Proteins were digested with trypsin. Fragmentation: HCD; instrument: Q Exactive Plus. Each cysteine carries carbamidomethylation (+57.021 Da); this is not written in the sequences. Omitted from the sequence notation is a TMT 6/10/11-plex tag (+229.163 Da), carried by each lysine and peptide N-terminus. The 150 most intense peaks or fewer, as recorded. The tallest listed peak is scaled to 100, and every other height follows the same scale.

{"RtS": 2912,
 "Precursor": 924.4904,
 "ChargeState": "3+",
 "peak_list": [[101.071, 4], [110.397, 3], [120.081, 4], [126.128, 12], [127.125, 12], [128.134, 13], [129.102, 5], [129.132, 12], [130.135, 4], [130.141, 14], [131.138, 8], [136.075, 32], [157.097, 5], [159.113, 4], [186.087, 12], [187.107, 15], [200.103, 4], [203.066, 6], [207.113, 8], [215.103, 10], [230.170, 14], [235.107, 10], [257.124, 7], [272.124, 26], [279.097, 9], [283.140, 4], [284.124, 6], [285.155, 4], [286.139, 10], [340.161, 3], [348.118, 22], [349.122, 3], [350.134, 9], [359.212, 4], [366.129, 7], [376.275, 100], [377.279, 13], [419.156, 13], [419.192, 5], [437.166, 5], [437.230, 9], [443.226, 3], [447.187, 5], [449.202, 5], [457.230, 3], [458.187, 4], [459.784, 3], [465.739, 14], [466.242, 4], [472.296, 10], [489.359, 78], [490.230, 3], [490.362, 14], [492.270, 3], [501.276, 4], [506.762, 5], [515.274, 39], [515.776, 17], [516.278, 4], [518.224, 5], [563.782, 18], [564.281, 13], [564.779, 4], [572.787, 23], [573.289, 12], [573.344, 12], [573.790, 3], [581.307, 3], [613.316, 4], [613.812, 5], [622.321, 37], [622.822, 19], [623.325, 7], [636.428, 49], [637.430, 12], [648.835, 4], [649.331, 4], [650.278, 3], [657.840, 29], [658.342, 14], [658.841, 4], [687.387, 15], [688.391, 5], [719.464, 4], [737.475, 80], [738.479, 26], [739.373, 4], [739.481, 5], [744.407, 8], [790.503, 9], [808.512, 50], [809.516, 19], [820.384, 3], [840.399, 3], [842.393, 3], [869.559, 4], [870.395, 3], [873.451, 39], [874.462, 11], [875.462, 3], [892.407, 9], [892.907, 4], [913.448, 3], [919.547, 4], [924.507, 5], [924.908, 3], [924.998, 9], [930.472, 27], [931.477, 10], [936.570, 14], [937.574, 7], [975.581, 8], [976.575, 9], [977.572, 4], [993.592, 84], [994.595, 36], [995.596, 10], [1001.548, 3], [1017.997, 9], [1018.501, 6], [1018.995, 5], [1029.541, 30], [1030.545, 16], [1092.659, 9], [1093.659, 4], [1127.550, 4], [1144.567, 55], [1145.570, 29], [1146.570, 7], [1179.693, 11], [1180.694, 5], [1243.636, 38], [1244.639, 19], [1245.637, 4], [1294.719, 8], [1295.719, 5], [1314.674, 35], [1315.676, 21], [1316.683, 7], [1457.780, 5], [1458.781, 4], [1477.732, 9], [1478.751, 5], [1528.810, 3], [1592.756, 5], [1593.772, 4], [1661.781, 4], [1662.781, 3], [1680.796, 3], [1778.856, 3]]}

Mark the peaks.
376.275 y1, 489.359 y2, 636.428 y3, 737.475 y4, 808.512 y5, 936.570 y6, 993.592 y7, 1092.659 y8, 1179.693 y9, 1294.719 y10, 1457.780 y11, 1528.810 y12, 359.212 b1, 472.296 b2, 573.344 b3, 687.387 b4, 744.407 b5, 873.451 b6, 930.472 b7, 1029.541 b8, 1144.567 b9, 1243.636 b10, 1314.674 b11, 1477.732 b12, 1592.756 b13, 1778.856 b15, 719.464 y4-H2O, 790.503 y5-H2O, 919.547 y6-NH3, 459.784 y6-H2O++, 975.581 y7-H2O, 913.448 b7-NH3, 1127.550 b9-NH3, 1661.781 b14-H2O, 1001.548 a8, 129.102 int GV-CO, 157.097 int GV, 159.113 int SV-CO, 186.087 int GQ, 187.107 int SV, 200.103 int QA, 203.066 int DS, 207.113 int AY-CO, 215.103 int VD, 235.107 int AY, 257.124 int GQA, 272.124 int GVD, 279.097 int YD, 285.155 int VGQ, 286.139 int EGV, 348.118 int YDS-H2O, 350.134 int AYD, 366.129 int YDS, 437.166 int AYDS, 449.202 int DVAY, 101.071 immonium Q, 120.081 immonium F, 136.075 immonium Y, 230.170 intact tag, 126.128 tag reporter, 127.125 tag reporter, 128.134 tag reporter, 129.132 tag reporter, 130.135 tag reporter, 130.141 tag reporter, 131.138 tag reporter, 349.122 int YDS-H2O M+1, 377.279 y1 M+1, 490.362 y2 M+1, 637.430 y3 M+1, 688.391 b4 M+1, 738.479 y4 M+1, 739.481 y4 M+2, 809.516 y5 M+1, 931.477 b7 M+1, 937.574 y6 M+1, 994.595 y7 M+1, 995.596 y7 M+2, 1030.545 b8 M+1, 1093.659 y8 M+1, 1145.570 b9 M+1, 1146.570 b9 M+2, 1180.694 y9 M+1, 1244.639 b10 M+1, 1245.637 b10 M+2, 1295.719 y10 M+1, 1315.676 b11 M+1, 1316.683 b11 M+2, 1458.781 y11 M+1, 1593.772 b13 M+1, 1662.781 b14-H2O M+1

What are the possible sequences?
ELTNGEGVDVAYDSVGQATFLK
ID confidence: very strong

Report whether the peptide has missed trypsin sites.
The peptide contains none.

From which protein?
Quinone oxidoreductase (DQK91_13860, A0A6P1ZFF1), residues 202 to 223; number of other genes with the same peptide: 1.

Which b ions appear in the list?
b1, b2, b3, b4, b5, b6, b7, b8, b9, b10, b11, b12, b13 and b15.